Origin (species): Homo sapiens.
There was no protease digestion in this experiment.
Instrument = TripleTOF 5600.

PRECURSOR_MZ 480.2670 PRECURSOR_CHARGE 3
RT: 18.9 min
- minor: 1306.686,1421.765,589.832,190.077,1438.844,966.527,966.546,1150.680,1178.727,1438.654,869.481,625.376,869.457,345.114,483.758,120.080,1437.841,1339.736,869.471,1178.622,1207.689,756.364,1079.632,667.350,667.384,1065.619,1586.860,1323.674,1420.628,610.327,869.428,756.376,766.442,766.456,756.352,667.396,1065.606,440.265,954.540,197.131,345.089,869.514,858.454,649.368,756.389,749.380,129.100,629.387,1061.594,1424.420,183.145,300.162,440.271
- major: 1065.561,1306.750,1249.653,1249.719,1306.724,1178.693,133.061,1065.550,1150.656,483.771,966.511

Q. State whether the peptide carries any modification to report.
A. None to report.

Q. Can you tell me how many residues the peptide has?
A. Peptide length = 13 residues.

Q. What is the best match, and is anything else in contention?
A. VPLYRHIADLAGN (prob. 99%)

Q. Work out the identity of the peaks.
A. 1249.719 is b11; 1306.724 is b12; 1178.693 is b10; 133.061 is y1; 966.511 is y9; 589.832 is b10^2+; 190.077 is y2; 1150.680 is a10; 625.376 is b11^2+; 483.758 is y9^2+; 1339.736 is y12; 766.442 is b6; 1065.606 is b9; 440.265 is b7^2+; 197.131 is b2; 749.380 is b6-NH3; 629.387 is b5; 300.162 is internal-IAD

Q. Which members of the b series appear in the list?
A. b2, b5, b6, b7, b9, b10, b11 and b12.